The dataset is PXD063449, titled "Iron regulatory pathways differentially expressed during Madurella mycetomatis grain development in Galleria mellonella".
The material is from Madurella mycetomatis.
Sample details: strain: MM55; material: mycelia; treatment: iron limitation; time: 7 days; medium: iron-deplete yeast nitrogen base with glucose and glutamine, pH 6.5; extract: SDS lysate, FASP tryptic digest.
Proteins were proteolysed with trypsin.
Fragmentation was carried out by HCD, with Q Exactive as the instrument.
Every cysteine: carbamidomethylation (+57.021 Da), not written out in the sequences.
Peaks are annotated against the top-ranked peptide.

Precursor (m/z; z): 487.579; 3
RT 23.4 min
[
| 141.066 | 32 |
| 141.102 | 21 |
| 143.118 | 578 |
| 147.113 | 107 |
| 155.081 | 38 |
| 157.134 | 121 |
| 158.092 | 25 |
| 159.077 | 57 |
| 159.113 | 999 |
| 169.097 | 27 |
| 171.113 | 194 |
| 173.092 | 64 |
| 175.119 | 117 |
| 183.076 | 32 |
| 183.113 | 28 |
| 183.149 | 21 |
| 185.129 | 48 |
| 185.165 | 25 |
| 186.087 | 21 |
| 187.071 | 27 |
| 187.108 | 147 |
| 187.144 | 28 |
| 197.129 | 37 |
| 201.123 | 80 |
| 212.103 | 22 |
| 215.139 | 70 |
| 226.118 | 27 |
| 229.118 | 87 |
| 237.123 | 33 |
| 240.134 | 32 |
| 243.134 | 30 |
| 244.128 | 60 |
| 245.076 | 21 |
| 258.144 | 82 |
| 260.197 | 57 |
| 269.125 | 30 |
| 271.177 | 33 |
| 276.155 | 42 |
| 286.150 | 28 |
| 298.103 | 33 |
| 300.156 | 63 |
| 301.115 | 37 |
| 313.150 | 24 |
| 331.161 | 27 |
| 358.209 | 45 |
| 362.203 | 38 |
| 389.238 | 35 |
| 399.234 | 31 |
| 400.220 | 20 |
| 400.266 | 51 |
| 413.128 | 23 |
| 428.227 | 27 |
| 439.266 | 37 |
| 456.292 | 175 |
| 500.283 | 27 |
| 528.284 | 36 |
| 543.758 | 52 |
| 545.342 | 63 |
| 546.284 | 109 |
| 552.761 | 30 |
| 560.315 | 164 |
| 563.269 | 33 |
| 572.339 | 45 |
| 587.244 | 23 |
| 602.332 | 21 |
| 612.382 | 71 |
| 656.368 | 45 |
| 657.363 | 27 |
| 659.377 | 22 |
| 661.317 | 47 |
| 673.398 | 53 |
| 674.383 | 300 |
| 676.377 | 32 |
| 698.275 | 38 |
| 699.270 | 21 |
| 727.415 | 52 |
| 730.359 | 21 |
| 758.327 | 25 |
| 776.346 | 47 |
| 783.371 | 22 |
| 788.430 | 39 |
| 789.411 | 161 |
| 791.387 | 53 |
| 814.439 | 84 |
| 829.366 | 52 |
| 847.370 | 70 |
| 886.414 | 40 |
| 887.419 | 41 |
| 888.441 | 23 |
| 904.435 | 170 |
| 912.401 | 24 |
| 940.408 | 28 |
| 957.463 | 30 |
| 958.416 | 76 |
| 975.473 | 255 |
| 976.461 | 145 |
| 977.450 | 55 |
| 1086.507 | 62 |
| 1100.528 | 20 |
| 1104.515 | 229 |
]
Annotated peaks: 147.11 is y1 +K | 276.16 is y2 +E | 389.24 is y3 +L | 545.34 is y4 +R | 674.38 is y5 +E | 789.41 is y6 +D | 904.44 is y7 +D | 975.47 is y8 +A | 1104.52 is y9 +E | 552.76 is y9^2+ | 187.11 is b2 +SV | 244.13 is b3 +G | 258.14 is y2-H2O | 656.37 is y5-H2O | 957.46 is y8-H2O | 1086.51 is y9-H2O | 543.76 is y9-H2O^2+ | 169.10 is b2-H2O | 226.12 is b3-H2O | 159.11 is a2 | 143.12 is internal GI-CO | 159.08 is internal AD-CO | 171.11 is internal GI | 187.07 is internal AD | 215.14 is internal IE-CO | 243.13 is internal IE | 245.08 is internal DE | 286.15 is internal ER | 300.16 is internal GIE | 399.23 is internal ERL
Putative IDs:
#1 SVGIEADDERLEK, 99%
Modified residues: none | Molecular formula: C60H101N17O25 | Calculated monoisotopic mass: 1459.7155 Da | Backbone bonds with an ion: 11 of 12 | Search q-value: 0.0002 | Observed mass: 1459.715 Da